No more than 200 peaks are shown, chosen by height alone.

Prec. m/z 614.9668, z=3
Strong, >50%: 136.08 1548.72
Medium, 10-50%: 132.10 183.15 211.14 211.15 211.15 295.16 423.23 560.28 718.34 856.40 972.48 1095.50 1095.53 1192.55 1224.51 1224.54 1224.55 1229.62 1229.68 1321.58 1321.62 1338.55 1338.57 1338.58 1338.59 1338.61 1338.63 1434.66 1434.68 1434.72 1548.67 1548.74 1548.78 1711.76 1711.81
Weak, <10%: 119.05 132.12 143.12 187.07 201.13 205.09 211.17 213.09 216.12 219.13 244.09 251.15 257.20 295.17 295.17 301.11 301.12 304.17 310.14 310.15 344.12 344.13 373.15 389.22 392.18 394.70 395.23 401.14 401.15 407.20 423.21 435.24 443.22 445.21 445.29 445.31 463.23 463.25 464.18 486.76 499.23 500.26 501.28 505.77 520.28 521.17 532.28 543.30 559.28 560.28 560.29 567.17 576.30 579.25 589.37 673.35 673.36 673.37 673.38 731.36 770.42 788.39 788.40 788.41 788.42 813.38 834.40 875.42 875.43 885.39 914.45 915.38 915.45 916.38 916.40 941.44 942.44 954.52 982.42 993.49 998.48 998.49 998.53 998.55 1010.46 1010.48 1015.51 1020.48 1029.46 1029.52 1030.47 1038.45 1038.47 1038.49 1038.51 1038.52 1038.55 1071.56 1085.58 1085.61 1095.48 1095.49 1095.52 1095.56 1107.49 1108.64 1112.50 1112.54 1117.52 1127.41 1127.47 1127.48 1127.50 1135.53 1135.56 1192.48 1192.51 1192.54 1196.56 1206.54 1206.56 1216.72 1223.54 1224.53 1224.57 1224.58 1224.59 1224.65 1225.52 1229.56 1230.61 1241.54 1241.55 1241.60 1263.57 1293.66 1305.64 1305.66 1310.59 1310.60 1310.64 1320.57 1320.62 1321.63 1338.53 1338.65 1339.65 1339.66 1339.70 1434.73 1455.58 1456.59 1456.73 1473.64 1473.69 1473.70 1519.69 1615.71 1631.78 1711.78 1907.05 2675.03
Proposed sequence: IPPPDIHIDSYGENYL (firm, 99%)
Share of listed intensity explained: 15%
Neutral mass: 1841.879 Da
Residues the ladder does not order: I1-P2, P3-D5, I6-H7, I8-D9, Y11-G12
Fragment annotation:
| m/z | ion |
|---|---|
| 132.10 | y1 |
| 295.17 | y2 |
| 211.15 | b2 |
| 520.28 | b5 |
| 770.42 | b7 |
| 998.53 | b9 |
| 1085.58 | b10 |
| 1305.64 | b12 |
| 1434.68 | b13 |
| 1548.74 | b14 |
| 1711.81 | b15 |
| 856.40 | b15²⁺ |
| 392.18 | y3-NH3 |
| 1192.55 | y10-H2O |
| 1615.71 | y14-NH3 |
| 1230.61 | b11-H2O |
| 183.15 | a2 |

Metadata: The sample material stems from Homo sapiens. Sample conditions: run type: fraction series; strain: IHW09072; material: HLA-homozygous B lymphoblastoid cells; medium: RPMI with 15% fetal bovine serum and sodium pyruvate; extract: HLA-DQ-bound peptides (SPVL3 antibody affinity eluate); fraction: RP-HPLC fraction 23. Undigested sample; no protease applied. The peptides were measured on TripleTOF 5600.